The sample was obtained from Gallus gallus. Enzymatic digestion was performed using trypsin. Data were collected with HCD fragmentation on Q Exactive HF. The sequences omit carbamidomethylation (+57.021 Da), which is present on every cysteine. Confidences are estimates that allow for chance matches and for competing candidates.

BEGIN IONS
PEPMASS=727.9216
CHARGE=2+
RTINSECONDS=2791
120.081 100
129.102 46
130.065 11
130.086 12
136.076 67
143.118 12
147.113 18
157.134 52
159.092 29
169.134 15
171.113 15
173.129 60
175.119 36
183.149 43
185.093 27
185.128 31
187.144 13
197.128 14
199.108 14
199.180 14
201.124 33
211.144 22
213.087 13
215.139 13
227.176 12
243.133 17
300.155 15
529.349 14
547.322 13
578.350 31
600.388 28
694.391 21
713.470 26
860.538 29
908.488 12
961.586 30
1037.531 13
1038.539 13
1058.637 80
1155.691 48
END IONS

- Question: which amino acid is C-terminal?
  Arginine (R).

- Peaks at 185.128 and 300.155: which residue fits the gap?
  The separation is 115.027, consistent with aspartate (D) at residue mass 115.027.

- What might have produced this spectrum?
  ALDPPTFLALLQR
Assignment confidence: high, 99%

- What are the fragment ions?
  - 175.12: y1
- 529.35: y4
- 600.39: y5
- 713.47: y6
- 860.54: y7
- 961.59: y8
- 1058.64: y9
- 1155.69: y10
- 578.35: y10^2+
- 185.13: b2
- 300.16: b3
- 908.49: b9-H2O
- 157.13: a2
- 171.11: internal PT-CO
- 185.09: internal DP-CO
- 199.11: internal PT
- 199.18: internal LL-CO
- 213.09: internal DP
- 227.18: internal LL
- 120.08: imm F

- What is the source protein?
  Serpin family G member 1 (SERPING1, A0A8V1A5Q4), residues 393 to 405.

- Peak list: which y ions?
  y1, y4, y5, y6, y7, y8, y9 and y10.